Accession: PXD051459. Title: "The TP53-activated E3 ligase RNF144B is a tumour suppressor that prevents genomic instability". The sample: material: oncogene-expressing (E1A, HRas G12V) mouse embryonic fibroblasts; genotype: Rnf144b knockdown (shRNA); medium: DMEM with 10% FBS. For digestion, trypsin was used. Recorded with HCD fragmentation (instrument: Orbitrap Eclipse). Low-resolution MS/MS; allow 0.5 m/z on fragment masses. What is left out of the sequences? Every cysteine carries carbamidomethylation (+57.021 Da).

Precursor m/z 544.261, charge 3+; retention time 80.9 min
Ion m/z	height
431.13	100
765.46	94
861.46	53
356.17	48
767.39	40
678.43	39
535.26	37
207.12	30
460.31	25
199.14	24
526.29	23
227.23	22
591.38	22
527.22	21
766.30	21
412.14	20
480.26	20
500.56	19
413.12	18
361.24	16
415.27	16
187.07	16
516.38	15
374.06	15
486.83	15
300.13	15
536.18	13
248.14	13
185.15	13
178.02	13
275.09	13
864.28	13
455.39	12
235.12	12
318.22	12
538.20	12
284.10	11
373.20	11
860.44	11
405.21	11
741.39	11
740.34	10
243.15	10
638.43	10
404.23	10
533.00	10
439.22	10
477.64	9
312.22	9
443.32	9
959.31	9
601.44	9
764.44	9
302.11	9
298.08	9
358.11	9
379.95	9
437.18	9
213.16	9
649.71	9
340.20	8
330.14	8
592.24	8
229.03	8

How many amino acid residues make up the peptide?
It has 15 residues.

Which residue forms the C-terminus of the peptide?
That is arginine (R).

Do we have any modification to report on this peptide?
No.

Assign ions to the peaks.
207.12 y3++
860.44 y8
431.13 y8++
373.20 b3
678.43 b13++
356.17 b3-NH3
480.26 y9++ or b9++
601.44 y5 or b5
959.31 b9 or y9

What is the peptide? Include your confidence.
1. DQEIDAVTSATSHTR: 99%